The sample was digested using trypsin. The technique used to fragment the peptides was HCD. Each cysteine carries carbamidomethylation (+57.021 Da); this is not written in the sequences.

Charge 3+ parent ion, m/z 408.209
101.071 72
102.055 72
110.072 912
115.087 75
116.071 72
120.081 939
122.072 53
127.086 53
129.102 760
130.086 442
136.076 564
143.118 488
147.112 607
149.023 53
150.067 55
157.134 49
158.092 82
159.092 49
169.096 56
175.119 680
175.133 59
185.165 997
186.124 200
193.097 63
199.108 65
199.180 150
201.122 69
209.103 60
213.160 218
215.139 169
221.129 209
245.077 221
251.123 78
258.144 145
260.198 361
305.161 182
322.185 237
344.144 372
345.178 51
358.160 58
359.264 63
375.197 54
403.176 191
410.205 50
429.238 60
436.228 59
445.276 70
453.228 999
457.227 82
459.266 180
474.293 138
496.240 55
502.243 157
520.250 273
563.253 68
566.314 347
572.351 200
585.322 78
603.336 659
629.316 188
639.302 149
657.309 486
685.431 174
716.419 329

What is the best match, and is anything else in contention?
TFRDHIMFR
Certainty: confident
Other possibilities: none

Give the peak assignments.
- 175.119: y1
- 322.185: y2
- 453.228: y3
- 566.314: y4
- 520.250: b4
- 657.309: b5
- 158.092: y1-NH3
- 305.161: y2-NH3
- 502.243: b4-H2O
- 639.302: b5-H2O
- 221.129: a2
- 629.316: a5
- 110.072: imm(H)
- 120.081: imm(F)

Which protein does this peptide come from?
USP6 N-terminal-like protein (USP6NL, Q92738, Homo sapiens), residues 151 to 159 (not unique: other genes encoding it, 1).

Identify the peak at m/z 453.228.
Identity of m/z 453.228: y3 - the last 3 residues (MFR), charge 1+.

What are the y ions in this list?
y1, y2, y3 and y4.